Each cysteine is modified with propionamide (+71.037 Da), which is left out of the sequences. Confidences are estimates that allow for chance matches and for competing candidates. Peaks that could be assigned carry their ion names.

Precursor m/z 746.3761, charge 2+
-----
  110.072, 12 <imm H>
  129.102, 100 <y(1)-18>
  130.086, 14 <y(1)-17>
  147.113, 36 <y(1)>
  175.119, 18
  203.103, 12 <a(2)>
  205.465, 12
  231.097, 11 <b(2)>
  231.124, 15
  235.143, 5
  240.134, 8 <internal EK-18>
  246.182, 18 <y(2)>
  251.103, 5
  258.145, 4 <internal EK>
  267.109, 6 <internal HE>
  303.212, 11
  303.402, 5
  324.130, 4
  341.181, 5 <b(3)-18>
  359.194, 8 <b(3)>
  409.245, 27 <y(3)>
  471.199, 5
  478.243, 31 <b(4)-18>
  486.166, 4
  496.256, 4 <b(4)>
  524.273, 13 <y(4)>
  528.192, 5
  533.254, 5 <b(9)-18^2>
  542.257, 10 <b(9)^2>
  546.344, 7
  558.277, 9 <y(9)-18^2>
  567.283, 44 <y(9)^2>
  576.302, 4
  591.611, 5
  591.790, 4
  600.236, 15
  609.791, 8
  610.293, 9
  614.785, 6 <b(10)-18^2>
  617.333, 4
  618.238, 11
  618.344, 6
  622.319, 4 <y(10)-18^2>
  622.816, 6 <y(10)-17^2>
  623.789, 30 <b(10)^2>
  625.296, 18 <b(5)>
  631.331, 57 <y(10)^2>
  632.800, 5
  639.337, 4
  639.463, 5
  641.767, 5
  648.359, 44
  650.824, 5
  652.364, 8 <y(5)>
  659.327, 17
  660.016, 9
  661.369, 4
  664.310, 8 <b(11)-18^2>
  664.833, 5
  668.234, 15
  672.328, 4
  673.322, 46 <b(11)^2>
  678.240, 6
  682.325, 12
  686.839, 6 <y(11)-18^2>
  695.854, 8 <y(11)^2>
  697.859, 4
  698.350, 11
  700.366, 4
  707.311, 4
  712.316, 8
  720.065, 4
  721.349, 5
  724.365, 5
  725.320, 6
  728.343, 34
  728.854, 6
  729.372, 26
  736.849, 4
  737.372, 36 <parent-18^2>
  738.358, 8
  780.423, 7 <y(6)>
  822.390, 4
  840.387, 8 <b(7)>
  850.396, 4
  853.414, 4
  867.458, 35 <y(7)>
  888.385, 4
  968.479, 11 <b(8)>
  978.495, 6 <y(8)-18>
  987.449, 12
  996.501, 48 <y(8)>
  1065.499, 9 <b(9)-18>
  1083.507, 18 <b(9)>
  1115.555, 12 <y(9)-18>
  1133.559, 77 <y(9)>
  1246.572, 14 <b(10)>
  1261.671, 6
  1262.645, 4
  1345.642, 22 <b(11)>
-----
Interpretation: TEKHESQKDYVK
Posterior probability: 99%
PTMs: none
Molecular formula: C64H102N18O23
Theoretical neutral mass: 1490.7365 Da
Mass error: +0.8 ppm
Matched intensity: 65%
Cleavages seen: 11 of 11
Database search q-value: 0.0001
Protein match: Src substrate cortactin (CTTN, Q14247)
Location: 219-230
Observed mass: 1490.738 Da
Residues the ladder does not order: none

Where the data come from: The sample originates from Homo sapiens. Experimental condition: material: anti-Flag immunoprecipitate from whole-cell lysate; extract: Flag affinity pull-down, SDS-PAGE gel bands. The digesting enzyme was trypsin. Fragmentation was carried out by HCD, with Q Exactive HF as the instrument.